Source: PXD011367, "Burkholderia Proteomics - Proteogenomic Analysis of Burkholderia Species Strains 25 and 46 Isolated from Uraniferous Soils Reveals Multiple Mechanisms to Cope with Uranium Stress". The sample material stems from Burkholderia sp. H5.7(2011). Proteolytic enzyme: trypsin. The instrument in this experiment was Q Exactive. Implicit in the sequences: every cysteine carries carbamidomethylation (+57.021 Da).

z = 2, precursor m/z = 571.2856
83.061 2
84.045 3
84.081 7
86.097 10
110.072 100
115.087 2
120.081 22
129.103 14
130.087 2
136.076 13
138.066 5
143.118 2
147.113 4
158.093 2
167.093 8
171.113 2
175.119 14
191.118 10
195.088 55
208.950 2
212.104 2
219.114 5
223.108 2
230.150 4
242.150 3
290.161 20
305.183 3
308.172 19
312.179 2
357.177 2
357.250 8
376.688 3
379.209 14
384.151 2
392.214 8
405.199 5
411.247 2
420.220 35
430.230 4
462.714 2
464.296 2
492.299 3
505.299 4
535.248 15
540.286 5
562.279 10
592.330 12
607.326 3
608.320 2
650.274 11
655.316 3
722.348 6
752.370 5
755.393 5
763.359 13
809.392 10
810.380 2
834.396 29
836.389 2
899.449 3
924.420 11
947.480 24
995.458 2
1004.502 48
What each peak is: 110.072 -> H immonium, 195.088 -> b2+, 1004.502 -> y10+, 420.220 -> y4+, 834.396 -> y8+, 947.480 -> y9+, 290.161 -> b3-H2O+, 308.172 -> b3+, 175.119 -> y1+, 379.209 -> b4+, 763.359 -> y7+, 86.097 -> L/I immonium, 562.279 -> parent-H2O++, 167.093 -> a2+, 722.348 -> b7+, 84.045 -> E-H2O immonium, 242.150 -> int(GLA), 143.118 -> int(GL-CO), 158.093 -> y1-NH3+, 171.113 -> int(GL)
Assignment: HGLAVDESGTR [probable, 90%]; HGLAVEDSGTR [unlikely, 10%]
The peaks leave doubt about the order of one residue pair.
Calculated mass: 1140.5523 Da | Precursor mass error: +3.8 ppm | Share of listed intensity explained: 64% | Backbone bonds with an ion: 6 of 10 | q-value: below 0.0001 | Precursor neutral mass: 1140.557 Da | Residues the ladder does not order: V5-E7, S8-T10